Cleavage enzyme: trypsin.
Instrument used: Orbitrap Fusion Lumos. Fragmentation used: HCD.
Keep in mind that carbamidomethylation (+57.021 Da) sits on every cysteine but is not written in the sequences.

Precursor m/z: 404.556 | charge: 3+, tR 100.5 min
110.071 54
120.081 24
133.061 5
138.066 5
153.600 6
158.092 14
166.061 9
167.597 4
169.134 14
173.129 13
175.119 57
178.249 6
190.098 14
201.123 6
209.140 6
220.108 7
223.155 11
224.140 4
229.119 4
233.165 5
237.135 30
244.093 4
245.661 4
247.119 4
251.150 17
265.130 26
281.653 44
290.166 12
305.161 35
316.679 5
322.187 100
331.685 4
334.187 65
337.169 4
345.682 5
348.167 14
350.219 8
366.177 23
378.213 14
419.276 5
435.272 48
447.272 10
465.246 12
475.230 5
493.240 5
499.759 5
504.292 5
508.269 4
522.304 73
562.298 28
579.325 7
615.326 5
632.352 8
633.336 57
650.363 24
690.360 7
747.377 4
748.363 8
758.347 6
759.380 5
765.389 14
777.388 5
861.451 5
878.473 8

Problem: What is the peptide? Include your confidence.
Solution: {"PVHLDQSIFR": "near certain, 99%"}

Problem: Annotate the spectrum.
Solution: {"y2": 322.187, "y4": 522.304, "b3": 334.187, "y5-NH3": 633.336, "y1": 175.119, "immonium H": 110.071, "y3": 435.272, "b5 2+": 281.653, "y2-NH3": 305.161, "VH internal": 237.135, "b5": 562.298, "immonium F": 120.081, "y5": 650.363, "HLD internal": 366.177, "HL internal": 251.150, "a2": 169.134, "y6": 765.389, "y1-NH3": 158.092, "SI-CO internal": 173.129, "VHLD internal": 465.246, "HL-CO internal": 223.155, "b4": 447.272, "y7": 878.473, "y6-NH3": 748.363, "y5-H2O": 632.352, "VHL internal": 350.219, "b6": 690.360, "SI internal": 201.123, "VH-CO internal": 209.140, "a4": 419.276, "b7-H2O": 759.380, "y5-H2O 2+": 316.679, "y8-NH3 2+": 499.759, "y4-H2O": 504.292, "b7": 777.388, "y7-NH3": 861.451, "b6 2+": 345.682, "b6-NH3 2+": 337.169, "b3 2+": 167.597, "y8 2+": 508.269, "DQ internal": 244.093, "y6-H2O": 747.377, "b4 2+": 224.140, "LD internal": 229.119}